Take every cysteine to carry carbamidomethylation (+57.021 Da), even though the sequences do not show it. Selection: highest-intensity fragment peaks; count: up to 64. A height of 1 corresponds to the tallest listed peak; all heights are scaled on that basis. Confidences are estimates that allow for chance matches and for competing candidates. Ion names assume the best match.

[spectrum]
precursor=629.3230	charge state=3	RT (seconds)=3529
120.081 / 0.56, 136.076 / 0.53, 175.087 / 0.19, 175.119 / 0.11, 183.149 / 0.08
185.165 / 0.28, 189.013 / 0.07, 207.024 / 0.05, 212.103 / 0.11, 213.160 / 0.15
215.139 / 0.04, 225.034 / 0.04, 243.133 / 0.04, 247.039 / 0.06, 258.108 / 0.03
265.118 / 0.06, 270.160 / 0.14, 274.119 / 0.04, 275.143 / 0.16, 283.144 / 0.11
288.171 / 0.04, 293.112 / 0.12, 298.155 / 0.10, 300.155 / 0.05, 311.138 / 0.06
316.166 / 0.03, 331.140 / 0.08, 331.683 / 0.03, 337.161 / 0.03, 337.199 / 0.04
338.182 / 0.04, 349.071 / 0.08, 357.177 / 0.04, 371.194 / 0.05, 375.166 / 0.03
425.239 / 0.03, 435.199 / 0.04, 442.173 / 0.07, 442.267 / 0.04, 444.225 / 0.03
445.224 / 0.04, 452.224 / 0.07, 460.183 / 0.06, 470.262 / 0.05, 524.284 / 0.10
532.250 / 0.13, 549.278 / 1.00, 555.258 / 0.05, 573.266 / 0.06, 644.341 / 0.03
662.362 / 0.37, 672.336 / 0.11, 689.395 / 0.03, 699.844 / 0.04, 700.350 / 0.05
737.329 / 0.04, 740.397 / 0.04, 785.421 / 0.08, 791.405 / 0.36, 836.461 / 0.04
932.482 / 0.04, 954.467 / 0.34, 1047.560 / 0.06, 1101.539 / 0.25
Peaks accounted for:
ion	m/z
imm. F	120.081
imm. Y	136.076
y1	175.119
a2	185.165
int. PN	212.103
b2	213.160
int. LE-CO	215.139
int. LE	243.133
int. EGA	258.108
int. YE-CO	265.118
int. AW[Oxidation]	274.119
y4++	275.143
int. FY-CO	283.144
int. W[Oxidation]I-CO	288.171
int. YE	293.112
int. LEG	300.155
int. FY	311.138
int. W[Oxidation]I	316.166
int. GAW[Oxidation]	331.140
y5++	331.683
y2	338.182
int. LEGA	371.194
int. PNY	375.166
y3-NH3	435.199
a5	442.267
int. GAW[Oxidation]I	444.225
y3	452.224
int. EGAW[Oxidation]	460.183
b5	470.262
y4-NH3	532.250
y4	549.278
a6	644.341
y5	662.362
b6	672.336
y10-H2O++	699.844
y10-H2O++ M+1	700.350
b7	785.421
y6	791.405
b8	932.482
y7	954.467
y8	1101.539
Best match: VLEGAW[Oxidation]IFYELPNYR
Estimated confidence: 90%
Modifications: oxidation on W6 | Calculated mass: 1884.9410 Da | Precursor mass error: +3.2 ppm | Share of listed intensity explained: 79% | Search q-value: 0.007 | Protein: Gamma-crystallin S (CRYGS, P06504) | Residues: 132-146 | Stretches of unproven order: V1-L2, E3-A5

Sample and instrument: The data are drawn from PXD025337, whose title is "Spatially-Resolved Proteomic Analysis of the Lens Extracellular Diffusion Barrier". The biological source of the sample is Bos taurus. The study characterises proteins that may form the extracellular diffusion barrier in the bovine lens. Three regions of the lens cortex, defined by dye penetration, were isolated by laser capture microdissection. Soluble and insoluble protein fractions from each region were compared by quantitative proteomics. Digestion protease: trypsin. Fragmentation was carried out by HCD, with Q Exactive Plus as the instrument.